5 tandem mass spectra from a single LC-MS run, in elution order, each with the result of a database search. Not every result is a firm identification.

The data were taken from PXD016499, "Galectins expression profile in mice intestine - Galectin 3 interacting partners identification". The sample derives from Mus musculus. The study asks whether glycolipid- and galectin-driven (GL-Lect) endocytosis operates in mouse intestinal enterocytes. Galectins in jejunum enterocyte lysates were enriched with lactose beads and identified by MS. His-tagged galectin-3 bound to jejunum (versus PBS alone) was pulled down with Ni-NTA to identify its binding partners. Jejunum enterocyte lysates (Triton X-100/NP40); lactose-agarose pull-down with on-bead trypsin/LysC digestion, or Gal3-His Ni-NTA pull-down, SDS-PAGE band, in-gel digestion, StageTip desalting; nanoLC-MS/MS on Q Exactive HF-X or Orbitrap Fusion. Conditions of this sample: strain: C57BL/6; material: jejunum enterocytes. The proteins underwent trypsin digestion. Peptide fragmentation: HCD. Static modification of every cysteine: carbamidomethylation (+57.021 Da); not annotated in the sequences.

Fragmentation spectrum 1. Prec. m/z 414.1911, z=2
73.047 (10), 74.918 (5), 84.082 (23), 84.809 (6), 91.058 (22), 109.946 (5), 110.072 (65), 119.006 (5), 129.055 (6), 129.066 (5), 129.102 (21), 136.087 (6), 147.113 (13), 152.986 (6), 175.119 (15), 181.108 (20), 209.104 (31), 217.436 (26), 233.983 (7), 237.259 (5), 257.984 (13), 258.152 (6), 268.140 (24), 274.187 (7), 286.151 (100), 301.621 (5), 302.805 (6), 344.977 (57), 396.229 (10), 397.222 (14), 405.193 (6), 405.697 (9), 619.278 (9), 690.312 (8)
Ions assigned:
mz,ion
175.12,y(1)
619.28,y(6)
690.31,y(7)
209.10,b(2)
286.15,y(2)-NH3
181.11,a(2)
405.19,p-H2O(2+)
129.07,int AG
110.07,Imm-H
Potential peptides:
1. HAGGDSQR	0.50
2. none of these	0.50

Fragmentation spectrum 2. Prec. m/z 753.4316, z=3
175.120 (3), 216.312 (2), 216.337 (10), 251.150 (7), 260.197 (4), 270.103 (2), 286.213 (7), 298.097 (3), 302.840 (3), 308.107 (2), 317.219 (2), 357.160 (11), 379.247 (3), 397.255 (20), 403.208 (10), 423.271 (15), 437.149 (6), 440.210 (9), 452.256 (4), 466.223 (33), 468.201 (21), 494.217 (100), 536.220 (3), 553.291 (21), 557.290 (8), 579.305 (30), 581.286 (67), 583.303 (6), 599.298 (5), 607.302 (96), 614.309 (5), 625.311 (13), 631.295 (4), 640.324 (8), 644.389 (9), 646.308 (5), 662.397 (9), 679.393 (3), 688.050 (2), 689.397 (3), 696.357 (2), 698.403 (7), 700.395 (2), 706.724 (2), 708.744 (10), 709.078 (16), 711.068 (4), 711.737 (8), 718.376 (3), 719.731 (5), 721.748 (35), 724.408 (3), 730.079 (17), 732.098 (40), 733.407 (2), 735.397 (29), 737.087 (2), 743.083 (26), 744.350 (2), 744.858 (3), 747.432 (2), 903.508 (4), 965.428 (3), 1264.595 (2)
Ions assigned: no assignments
Potential peptides: unidentified

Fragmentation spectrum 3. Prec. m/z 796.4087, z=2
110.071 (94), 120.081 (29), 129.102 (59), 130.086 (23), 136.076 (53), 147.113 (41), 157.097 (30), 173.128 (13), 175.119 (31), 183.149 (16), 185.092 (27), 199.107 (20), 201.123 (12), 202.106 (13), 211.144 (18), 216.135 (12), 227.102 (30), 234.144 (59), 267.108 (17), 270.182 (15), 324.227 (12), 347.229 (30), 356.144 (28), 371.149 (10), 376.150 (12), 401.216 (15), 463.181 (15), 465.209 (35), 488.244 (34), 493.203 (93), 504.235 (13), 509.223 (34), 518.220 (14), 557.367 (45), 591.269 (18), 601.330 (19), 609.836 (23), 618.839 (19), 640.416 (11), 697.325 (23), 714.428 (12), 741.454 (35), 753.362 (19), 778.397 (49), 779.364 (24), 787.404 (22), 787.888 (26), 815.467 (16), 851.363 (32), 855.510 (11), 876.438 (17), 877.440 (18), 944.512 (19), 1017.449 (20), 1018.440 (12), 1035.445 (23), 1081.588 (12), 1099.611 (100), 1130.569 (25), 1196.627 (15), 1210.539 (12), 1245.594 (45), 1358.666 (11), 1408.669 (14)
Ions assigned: no assignments
Potential peptides: no confident match

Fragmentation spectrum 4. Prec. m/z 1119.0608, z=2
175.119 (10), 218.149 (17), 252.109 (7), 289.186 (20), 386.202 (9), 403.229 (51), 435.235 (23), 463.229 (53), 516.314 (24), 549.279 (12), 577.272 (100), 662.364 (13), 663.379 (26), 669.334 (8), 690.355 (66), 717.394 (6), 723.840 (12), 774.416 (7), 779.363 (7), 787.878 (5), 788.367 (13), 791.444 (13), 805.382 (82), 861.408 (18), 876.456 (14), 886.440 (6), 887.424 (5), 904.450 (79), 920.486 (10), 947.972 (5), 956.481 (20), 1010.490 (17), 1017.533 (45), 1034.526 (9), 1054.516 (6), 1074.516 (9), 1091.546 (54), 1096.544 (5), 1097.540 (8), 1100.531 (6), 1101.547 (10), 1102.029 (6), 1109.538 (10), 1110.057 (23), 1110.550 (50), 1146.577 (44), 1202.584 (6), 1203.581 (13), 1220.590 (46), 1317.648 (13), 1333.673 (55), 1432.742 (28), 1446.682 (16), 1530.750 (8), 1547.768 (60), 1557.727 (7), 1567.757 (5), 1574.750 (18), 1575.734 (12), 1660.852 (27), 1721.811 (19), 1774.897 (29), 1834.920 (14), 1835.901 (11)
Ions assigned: no assignments
Potential peptides: no reliable match

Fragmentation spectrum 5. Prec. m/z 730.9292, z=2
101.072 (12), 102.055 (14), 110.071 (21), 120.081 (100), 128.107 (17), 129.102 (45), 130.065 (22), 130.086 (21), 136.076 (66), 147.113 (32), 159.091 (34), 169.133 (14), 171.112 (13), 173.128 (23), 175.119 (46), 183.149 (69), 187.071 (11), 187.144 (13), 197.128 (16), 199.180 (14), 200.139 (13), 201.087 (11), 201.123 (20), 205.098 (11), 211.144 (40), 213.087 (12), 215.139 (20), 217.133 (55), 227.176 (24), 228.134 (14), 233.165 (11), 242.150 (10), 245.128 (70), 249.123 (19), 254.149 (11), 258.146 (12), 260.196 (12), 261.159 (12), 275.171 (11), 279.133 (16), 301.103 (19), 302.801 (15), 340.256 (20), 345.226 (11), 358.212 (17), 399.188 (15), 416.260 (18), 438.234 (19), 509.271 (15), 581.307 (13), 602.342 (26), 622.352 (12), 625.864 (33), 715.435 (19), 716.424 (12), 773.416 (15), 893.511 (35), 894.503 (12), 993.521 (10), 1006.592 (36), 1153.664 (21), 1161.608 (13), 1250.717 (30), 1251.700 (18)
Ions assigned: no assignments
Potential peptides: unidentified